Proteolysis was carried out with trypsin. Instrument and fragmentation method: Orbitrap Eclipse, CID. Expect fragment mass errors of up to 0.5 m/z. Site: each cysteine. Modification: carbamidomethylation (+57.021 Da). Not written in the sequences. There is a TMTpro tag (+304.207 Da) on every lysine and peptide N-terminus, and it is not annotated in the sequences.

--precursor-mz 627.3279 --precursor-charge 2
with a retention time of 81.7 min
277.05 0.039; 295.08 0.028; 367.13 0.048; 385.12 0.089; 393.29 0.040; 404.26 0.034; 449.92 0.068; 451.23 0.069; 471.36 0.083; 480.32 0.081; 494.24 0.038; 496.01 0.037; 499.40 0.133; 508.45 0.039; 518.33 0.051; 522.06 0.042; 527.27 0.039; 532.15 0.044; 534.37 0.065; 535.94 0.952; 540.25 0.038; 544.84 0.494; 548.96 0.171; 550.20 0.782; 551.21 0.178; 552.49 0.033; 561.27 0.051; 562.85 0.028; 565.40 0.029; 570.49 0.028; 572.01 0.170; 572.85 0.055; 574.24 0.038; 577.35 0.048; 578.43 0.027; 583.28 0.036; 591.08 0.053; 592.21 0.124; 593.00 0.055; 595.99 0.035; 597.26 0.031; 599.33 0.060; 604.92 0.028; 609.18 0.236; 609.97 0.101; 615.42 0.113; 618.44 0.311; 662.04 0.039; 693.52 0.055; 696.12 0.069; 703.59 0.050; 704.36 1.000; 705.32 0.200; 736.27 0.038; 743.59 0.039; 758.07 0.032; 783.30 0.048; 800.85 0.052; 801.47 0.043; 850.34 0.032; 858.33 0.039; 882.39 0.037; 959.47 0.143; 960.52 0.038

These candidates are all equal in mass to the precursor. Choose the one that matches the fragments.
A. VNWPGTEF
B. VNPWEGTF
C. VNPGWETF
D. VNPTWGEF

Candidate A. The b and y ions that match come to 10 for A, 6 for B, 6 for C and 7 for D.

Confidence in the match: 99%
Assigned peaks: y2-H2O 277.05 | y2 295.08 | b1 404.26 | b2 518.33 | y5-H2O 532.15 | y5 550.20 | y5 13C 551.21 | precursor-H2O 2+ 618.44 | b3 704.36 | b3 13C 705.32 | y6 736.27 | b4 801.47 | y7 850.34 | b5 858.33 | b6 959.47 | b6 13C 960.52